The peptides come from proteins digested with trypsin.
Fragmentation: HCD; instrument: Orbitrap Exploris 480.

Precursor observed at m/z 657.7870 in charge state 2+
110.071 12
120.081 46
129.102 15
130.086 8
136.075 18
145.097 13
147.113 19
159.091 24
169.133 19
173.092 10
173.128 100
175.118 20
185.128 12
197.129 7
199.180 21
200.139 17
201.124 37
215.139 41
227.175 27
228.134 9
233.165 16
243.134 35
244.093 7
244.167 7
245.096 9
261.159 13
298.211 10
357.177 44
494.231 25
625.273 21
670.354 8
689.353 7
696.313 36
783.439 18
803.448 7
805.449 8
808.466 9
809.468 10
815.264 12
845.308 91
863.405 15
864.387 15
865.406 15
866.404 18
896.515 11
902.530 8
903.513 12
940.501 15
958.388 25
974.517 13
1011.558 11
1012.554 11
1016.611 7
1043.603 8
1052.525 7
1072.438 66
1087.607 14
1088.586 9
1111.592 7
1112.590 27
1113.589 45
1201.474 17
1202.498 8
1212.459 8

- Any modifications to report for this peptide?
  Yes, namely methylthio (MMTS) blocking on C5.

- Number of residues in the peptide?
  11 residues.

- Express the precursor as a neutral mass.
  Take the m/z, subtract 1.00728, multiply what remains by 2, and you get 1313.559 Da.

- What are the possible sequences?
  IENLC(mmts)AMGFDR (prob. 0.99)

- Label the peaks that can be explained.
    175.118 y1
  494.231 y4
  625.273 y5
  696.313 y6
  845.308 y7
  958.388 y8
  1072.438 y9
  1201.474 y10
  243.134 b2
  357.177 b3
  215.139 a2
  120.081 immonium F

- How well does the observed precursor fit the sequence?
  Against the calculated m/z of 657.7856, the error is +2.1 ppm.